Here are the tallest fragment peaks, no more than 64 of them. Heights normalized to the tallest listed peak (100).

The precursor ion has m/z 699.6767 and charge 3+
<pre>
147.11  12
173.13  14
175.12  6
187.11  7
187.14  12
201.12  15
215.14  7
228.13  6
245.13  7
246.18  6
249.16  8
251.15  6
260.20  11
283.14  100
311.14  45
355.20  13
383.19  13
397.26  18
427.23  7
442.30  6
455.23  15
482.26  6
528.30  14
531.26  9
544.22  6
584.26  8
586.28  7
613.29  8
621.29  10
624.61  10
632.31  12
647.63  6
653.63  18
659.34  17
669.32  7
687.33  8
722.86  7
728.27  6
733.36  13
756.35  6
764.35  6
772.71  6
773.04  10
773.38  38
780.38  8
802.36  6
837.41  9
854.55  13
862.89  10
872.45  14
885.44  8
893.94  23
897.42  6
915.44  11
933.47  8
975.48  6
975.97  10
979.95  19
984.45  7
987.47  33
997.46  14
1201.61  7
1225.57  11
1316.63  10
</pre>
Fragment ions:
y1: 147.11
internal TI-CO: 187.14
internal TI: 215.14
internal LN: 228.13
internal HI: 251.15
y2: 260.20
a2: 283.14
b2: 311.14
y3: 397.26
y4: 528.30
b10²⁺: 613.29
y5: 659.34
y12²⁺: 722.86
y6-NH3: 756.35
y6: 773.38
y13²⁺: 780.38
y14²⁺: 837.41
y7: 872.45
y15-NH3²⁺: 885.44
y15²⁺: 893.94
y16²⁺: 975.48
y8: 987.47
b8: 997.46
y10: 1201.61
b10: 1225.57
y11: 1316.63
Rank 1: FYLNDKDTIDVNMMHIK (secure)
Molecular formula: C93H145N23O28S2 | Precursor mass error: +0.6 ppm | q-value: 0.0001 | Observed mass: 2096.008 Da | Order not shown by the fragments: none

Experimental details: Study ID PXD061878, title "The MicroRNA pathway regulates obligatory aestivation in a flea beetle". This one is from Psylliodes chrysocephalus. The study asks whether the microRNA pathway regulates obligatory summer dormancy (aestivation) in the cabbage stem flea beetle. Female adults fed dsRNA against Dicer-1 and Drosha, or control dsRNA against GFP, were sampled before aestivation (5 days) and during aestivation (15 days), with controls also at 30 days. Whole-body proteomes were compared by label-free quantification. Proteins were proteolysed with trypsin. Note that the data were acquired on Q Exactive with HCD fragmentation.